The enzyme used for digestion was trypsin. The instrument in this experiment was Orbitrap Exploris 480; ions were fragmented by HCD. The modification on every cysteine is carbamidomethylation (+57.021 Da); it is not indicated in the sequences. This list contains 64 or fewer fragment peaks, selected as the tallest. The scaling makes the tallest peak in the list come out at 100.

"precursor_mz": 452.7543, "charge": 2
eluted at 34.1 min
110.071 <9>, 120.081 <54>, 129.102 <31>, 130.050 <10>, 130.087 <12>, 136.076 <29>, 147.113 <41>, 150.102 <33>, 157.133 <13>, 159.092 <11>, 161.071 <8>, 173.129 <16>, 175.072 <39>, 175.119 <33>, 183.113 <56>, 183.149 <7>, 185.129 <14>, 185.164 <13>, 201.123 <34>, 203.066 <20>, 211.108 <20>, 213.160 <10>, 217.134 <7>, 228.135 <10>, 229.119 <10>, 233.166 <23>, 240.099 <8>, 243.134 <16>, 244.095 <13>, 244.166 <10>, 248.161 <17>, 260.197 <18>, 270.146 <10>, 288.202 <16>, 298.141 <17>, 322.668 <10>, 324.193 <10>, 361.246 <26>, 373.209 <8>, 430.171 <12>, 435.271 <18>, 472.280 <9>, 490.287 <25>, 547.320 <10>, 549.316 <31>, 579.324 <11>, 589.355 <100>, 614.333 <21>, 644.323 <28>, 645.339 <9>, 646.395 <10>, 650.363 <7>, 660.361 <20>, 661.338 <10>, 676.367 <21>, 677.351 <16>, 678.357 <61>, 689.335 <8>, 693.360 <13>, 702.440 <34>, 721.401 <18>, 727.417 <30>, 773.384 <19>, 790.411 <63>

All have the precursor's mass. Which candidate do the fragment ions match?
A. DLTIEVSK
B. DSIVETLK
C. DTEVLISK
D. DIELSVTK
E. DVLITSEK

B; DSIVETLK. In terms of matched b and y ions, the counts are 2 for A, 7 for B, 1 for C, 3 for D and 1 for E.

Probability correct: 99%
Peak labels: y1-H2O+ at 129.102 | y1-NH3+ at 130.087 | y1+ at 147.113 | a2+ at 175.072 | b2+ at 203.066 | y2+ at 260.197 | b3-H2O+ at 298.141 | y3+ at 361.246 | y4-H2O+ at 472.280 | y4+ at 490.287 | y5+ at 589.355 | y6+ at 702.440